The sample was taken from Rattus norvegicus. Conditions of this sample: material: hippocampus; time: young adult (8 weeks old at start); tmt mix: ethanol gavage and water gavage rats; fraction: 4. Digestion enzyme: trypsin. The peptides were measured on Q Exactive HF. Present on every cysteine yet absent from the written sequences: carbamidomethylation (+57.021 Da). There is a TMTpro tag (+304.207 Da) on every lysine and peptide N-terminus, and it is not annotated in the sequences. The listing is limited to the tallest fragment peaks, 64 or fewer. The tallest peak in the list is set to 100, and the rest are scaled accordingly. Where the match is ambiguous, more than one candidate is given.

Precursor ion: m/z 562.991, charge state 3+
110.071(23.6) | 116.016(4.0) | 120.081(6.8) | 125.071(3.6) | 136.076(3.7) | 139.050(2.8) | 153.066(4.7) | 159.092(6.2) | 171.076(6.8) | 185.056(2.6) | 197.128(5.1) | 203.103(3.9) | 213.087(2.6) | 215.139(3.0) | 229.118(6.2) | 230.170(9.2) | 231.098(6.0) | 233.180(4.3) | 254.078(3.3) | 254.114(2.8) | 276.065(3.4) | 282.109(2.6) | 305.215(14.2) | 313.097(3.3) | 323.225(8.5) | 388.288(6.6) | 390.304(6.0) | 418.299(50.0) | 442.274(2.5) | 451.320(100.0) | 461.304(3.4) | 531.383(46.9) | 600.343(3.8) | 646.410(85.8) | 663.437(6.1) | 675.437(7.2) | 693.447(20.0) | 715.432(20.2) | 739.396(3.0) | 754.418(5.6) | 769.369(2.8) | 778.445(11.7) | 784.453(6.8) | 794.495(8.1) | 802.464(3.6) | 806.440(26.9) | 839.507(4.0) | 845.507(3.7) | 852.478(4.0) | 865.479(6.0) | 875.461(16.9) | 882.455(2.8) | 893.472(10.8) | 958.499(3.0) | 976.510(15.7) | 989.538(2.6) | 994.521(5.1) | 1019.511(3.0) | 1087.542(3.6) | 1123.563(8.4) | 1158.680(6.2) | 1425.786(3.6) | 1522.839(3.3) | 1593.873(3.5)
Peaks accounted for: [(451.320, "y1 +K"), (693.447, "y3 +EI"), (794.495, "y4 +T"), (418.299, "b1 +L"), (531.383, "b2 +L"), (646.410, "b3 +D"), (806.440, "b4 +C"), (893.472, "b5 +S"), (994.521, "b6 +T"), (1123.563, "b7 +E"), (675.437, "y3-H2O"), (875.461, "b5-H2O"), (976.510, "b6-H2O"), (390.304, "a1"), (778.445, "a4"), (865.479, "a5"), (203.103, "int(TE-CO)"), (213.087, "int(TE-H2O)"), (229.118, "int(LD)"), (231.098, "int(TE)"), (276.065, "int(DC)"), (305.215, "whole tag")]
First choice: LLDCSTEIK [very strong, 99%]
Formula: C61[13C]14H129N13[15N]4O23S
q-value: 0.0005
From protein: Ubiquitin carboxyl-terminal hydrolase 25 (Usp25, A0A8I5ZPF8)
Location: 1082-1090
Taxon: Rattus norvegicus
Order not shown by the fragments: none